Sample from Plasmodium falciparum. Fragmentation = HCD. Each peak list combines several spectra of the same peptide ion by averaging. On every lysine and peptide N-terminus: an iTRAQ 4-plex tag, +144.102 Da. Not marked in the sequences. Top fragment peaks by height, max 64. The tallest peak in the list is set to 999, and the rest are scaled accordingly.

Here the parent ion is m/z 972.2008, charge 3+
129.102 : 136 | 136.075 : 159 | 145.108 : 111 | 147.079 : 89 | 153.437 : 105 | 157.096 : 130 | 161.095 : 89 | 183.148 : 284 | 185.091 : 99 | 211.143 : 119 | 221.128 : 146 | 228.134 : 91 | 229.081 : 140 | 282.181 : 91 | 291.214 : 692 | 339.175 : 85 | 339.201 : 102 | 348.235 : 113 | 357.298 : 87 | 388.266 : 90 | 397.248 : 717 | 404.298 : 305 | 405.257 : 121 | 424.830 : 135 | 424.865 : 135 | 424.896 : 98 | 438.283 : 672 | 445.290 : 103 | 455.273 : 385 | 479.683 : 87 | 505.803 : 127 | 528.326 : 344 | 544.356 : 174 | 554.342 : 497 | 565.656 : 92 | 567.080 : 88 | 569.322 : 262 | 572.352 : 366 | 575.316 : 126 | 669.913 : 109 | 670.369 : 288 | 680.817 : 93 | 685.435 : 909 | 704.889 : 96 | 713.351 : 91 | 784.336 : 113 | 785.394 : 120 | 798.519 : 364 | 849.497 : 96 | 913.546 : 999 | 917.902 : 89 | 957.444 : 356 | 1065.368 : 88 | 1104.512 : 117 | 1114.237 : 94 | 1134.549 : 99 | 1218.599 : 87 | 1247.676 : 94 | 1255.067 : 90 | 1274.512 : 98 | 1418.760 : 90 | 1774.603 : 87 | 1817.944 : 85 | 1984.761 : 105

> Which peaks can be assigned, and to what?
y1 291.21
y2 438.28
y3 569.32
y4 670.37
y5 785.39
y7 957.44
y8 1104.51
b4 572.35
b5 685.44
b6 798.52
b7 913.55
b3-H2O 455.27
b4-H2O 554.34
a3 445.29
a4 544.36
int PI-CO 183.15
int PI 211.14
intact tag 145.11

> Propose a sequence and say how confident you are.
LNTVILDPIITFNVIFGDDTMFK
Match confidence: firm, 99%

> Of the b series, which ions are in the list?
b4, b5, b6 and b7.